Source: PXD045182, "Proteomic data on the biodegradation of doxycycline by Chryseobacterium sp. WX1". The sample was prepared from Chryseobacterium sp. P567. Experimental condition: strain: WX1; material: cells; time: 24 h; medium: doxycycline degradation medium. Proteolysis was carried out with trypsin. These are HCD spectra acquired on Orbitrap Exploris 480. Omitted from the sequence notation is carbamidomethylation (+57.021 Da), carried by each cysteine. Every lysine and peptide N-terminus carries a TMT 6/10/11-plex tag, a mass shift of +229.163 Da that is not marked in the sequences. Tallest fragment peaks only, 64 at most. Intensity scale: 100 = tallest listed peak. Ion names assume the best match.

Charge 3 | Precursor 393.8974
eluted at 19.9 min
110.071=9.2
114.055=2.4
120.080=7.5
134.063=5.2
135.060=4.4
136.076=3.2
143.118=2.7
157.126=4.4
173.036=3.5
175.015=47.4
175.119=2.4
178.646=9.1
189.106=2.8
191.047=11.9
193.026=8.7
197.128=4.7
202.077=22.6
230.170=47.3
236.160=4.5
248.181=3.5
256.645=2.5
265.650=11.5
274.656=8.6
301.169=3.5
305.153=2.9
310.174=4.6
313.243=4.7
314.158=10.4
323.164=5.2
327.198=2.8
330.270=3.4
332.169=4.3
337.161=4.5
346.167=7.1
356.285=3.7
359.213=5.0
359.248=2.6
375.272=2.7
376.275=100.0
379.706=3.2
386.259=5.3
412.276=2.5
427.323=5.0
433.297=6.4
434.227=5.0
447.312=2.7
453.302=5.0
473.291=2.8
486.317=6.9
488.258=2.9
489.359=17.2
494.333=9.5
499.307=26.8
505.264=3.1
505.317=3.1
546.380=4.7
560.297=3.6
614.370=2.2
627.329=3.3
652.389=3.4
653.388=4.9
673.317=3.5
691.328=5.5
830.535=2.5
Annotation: y1 +K (376.28), y2 +I (489.36), y3 +G (546.38), b2 +M(+15.99)G (434.23), b3 +A (505.26), b5 +EG (691.33), y1-NH3 (359.25), b5-CH4SO (627.33), b5-H2O (673.32), cleaved tag (230.17)
Leading candidate: M(+15.99)GAEGIK
Reliability: 98%
Monoisotopic mass: 1178.6735 Da
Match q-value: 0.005
Precursor neutral mass: 1178.670 Da
Order not fixed by the main ion series: M1-G2